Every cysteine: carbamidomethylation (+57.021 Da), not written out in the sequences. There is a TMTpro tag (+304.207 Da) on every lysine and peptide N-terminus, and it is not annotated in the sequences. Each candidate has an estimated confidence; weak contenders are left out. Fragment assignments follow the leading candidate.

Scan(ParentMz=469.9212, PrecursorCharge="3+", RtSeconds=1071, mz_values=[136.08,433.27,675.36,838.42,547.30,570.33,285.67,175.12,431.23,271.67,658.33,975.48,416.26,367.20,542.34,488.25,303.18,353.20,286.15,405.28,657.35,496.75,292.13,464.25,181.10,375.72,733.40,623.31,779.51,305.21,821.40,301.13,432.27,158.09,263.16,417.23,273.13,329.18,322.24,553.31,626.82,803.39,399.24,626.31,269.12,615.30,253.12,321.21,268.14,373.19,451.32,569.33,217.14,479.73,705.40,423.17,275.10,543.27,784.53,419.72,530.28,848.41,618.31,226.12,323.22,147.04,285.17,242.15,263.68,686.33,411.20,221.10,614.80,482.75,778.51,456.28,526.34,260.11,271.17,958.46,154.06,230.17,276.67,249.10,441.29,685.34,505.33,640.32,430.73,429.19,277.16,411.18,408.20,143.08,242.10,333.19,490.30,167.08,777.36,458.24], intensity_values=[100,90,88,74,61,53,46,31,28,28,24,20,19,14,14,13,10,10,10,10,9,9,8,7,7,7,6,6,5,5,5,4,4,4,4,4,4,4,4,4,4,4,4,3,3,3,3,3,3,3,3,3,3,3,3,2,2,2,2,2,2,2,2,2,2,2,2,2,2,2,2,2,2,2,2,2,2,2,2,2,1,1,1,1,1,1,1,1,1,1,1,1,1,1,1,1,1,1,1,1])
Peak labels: 136.08: imm Y; 158.09: y1-NH3; 175.12: y1; 242.15: internal-IQ; 260.11: internal-QM; 273.13: internal-HY-CO; 276.67: b2-H2O++; 277.16: b2-NH3++; 285.17: y2-H2O; 285.67: b2++; 286.15: y2-NH3; 292.13: internal-YQ; 301.13: internal-HY; 303.18: y2; 305.21: cleaved tag; 367.20: b3++; 373.19: internal-QMI; 399.24: y3-NH3; 405.28: a1; 411.20: y6-NH3++; 416.26: y3; 419.72: y6++; 423.17: internal-YQM; 429.19: internal-HYQ; 431.23: b4++; 433.27: b1; 464.25: p-NH3+++; 479.73: y7-NH3++; 488.25: y7++; 496.75: b5++; 530.28: y4-NH3; 542.34: a2; 547.30: y4; 553.31: b2-NH3; 570.33: b2; 658.33: y5-NH3; 675.36: y5; 705.40: a3; 733.40: b3; 821.40: y6-NH3; 838.42: y6; 958.46: y7-NH3; 975.48: y7
Putative peptide: QHYQMIQR, secure, 99%
Modified residues: only the fixed ones
Molecular formula: C55[13C]7H99N17[15N]2O16S
Calculated monoisotopic mass: 1406.7413 Da
Precursor error: +0.3 ppm
Backbone bonds with an ion: 7 of 7
Residues whose order the peaks leave open: none

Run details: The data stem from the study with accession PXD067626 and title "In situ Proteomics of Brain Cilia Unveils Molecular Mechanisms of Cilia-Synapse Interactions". The sample analysed here came from Mus musculus. The sample: extract: streptavidin-enriched biotinylated proteins; fraction: fraction 6. Proteins were cut into peptides with trypsin. Ions fragmented via HCD.